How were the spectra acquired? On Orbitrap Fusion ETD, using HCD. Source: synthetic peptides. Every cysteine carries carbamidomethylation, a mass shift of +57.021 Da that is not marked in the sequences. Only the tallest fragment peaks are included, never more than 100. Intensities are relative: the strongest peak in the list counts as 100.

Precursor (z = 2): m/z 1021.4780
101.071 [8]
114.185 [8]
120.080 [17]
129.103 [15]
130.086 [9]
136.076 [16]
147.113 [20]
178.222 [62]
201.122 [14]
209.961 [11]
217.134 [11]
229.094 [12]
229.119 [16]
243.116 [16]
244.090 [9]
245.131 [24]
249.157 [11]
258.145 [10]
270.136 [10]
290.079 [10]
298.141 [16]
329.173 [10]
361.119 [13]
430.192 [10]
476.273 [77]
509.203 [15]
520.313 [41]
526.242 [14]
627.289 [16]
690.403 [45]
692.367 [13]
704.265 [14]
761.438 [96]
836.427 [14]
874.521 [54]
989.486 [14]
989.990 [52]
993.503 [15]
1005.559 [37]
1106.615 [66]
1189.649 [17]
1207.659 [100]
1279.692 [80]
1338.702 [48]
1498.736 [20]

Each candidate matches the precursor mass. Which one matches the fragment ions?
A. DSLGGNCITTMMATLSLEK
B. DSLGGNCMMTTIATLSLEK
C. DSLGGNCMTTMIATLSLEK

Final answer: C, DSLGGNCMTTMIATLSLEK. Compare the matched b and y ions: 8 for A, 10 for B and 12 for C.

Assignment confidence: 0.90
Peak annotations: 129.103: y1-H2O, 130.086: y1-NH3, 147.113: y1, 201.122: int SL, 217.134: int MI-CO, 229.094: int GGN, 245.131: int MI, 258.145: y2-H2O, 298.141: b3-H2O, 430.192: b5, 476.273: y4, 690.403: y6, 704.265: b7, 761.438: y7, 874.521: y8, 1005.559: y9, 1106.615: y10, 1189.649: y11-H2O, 1207.659: y11, 1338.702: y12, 1498.736: y13